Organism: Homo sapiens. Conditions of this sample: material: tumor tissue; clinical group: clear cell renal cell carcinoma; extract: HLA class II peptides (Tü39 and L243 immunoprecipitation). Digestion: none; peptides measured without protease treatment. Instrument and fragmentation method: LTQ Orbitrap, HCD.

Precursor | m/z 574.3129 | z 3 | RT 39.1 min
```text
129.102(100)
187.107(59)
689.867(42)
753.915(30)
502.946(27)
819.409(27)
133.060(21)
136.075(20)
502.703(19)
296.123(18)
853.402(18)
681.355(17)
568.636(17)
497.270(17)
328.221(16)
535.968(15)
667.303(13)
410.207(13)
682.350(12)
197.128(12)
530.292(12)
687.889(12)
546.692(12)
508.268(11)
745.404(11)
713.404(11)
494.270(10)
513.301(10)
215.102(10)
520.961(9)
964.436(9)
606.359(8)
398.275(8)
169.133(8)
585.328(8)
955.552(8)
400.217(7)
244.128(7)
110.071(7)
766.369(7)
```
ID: DVKGIKVQSVDKQYN, firm
Mods: none
Formula: C75H125N21O25
Calculated monoisotopic mass: 1719.9155 Da
Precursor neutral mass: 1719.917 Da
Labelled peaks: 133.060 y1; 136.075 imm. Y; 187.107 a2; 215.102 b2; 244.128 internal DK; 296.123 y2; 398.275 internal VKGI; 400.217 b4; 502.946 y13^3; 513.301 b5; 535.968 y14^3; 568.636 parent-17^3; 585.328 b11^2; 667.303 y5; 681.355 y12-17^2; 689.867 y12^2; 713.404 b13^2; 745.404 y13-17^2; 753.915 y13^2; 766.369 y6; 853.402 y7; 955.552 b9; 964.436 y8-17